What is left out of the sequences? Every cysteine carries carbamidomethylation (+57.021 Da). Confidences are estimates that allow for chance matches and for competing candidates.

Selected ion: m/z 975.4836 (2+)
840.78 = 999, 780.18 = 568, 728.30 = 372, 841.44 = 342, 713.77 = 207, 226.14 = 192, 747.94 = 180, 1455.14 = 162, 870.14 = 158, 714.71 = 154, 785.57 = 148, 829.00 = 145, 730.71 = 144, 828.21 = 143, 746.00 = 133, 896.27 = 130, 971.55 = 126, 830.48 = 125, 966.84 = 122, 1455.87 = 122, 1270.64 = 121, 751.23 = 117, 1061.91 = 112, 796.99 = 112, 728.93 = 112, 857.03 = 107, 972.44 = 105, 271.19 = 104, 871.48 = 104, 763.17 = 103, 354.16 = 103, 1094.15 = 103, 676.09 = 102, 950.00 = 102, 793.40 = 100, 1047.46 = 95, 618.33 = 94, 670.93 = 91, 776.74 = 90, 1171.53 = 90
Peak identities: 971.55 [y8], 1171.53 [y10], 1270.64 [y11], 728.30 [y13++], 840.78 [y15++], 271.19 [b3], 226.14 [y2-H2O], 966.84 [prec-H2O++]
Top candidate: AAQPQPSVAETYYQTAPK
Assignment confidence: 90%
Elemental formula: C87H132N22O29
Calculated mass: 1948.9531 Da
Share of listed intensity explained: 32%
Bonds covered: 5 of 17
From protein: Zinc finger RNA-binding protein (ZFR, Q96KR1)
Organism: Homo sapiens
Neutral mass: 1948.953 Da

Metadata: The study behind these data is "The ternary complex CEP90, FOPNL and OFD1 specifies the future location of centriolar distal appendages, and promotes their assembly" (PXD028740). Sampled organism(s): Homo sapiens. Enzymatic digestion was performed using trypsin. Instrument: Orbitrap Fusion (fragmentation by CID). Fragment tolerance: 0.5 m/z.